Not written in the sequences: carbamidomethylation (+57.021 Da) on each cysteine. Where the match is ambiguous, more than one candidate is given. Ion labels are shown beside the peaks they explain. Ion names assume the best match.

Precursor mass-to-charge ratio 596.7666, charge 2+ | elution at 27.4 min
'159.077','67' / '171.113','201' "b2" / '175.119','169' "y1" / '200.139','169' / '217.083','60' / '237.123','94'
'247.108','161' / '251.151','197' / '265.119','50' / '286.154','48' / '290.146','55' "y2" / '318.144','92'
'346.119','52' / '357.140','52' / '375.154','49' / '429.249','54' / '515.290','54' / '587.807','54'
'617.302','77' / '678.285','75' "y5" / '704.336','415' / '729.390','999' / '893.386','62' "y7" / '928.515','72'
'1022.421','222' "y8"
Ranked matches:
  AVENTEQMDR | 99%
Modified residues: none | Error: -0.3 ppm | Share of listed intensity explained: 22% | Bonds covered: 5 of 9 | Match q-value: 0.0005 | Source protein: DNA-binding dual transcriptional regulator OmpR (amgR, Q9HTY9) | Location: 39-48 | Residues whose order the peaks leave open: A1-V2, N4-T5, E6-M8

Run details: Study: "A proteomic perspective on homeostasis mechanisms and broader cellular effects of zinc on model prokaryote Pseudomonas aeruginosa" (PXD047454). Sample organism: Pseudomonas aeruginosa PAO1. Experimental condition: material: cells; medium: M9 minimal medium; time: 16 h (mid-log phase). The enzyme used for digestion was trypsin. Which instrument? Q Exactive.